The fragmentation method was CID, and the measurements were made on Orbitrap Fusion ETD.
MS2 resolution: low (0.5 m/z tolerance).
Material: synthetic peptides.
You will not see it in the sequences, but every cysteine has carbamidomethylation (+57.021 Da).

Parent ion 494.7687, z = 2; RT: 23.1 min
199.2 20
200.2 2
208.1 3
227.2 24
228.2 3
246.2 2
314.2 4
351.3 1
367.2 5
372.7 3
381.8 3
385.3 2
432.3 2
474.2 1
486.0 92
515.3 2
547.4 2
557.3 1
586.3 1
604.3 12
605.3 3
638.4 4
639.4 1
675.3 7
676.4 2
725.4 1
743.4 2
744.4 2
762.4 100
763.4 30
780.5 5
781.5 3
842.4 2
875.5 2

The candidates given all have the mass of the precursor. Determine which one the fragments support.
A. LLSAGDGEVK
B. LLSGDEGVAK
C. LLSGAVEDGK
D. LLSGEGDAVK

A, that is, LLSAGDGEVK.

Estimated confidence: secure
Matched peaks: 246.2 is y2 | 432.3 is y4 | 604.3 is y6 | 675.3 is y7 | 762.4 is y8 | 381.8 is y8^2+ | 227.2 is b2 | 314.2 is b3 | 385.3 is b4 | 557.3 is b6 | 743.4 is b8 | 842.4 is b9 | 372.7 is y8-H2O^2+ | 367.2 is b4-H2O | 725.4 is b8-H2O | 199.2 is a2 | 486.0 is parent-H2O^2+ | 605.3 is y6 isotope | 676.4 is y7 isotope | 763.4 is y8 isotope